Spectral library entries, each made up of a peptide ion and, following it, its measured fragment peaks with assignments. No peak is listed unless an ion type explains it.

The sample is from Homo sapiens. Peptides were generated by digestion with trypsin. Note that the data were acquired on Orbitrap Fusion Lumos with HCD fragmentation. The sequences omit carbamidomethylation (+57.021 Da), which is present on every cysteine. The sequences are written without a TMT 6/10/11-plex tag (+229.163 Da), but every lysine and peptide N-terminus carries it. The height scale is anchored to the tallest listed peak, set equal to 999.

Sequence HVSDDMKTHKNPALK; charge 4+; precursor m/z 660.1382
230.170 999 "whole tag"
657.448 439 "y4"
619.058 385 "y10^3"
783.388 366 "b5"
376.277 307 "y1"
668.355 213 "b4"
367.229 209 "b1"
771.494 171 "y5"
489.362 168 "y2"
724.751 130 "y13^3"
633.416 130 "y7^2"
110.071 127 "immonium H"
656.135 125 "prec-NH3^4 M+1"
757.774 119 "y14^3"
717.057 112 "b13^3"
636.347 104 "b7^2"
655.882 98 "prec-NH3^4"
560.401 98 "y3"
564.877 95 "y6^2"
466.300 94 "b2"
339.234 80 "a1"
Confidence: firm, 99%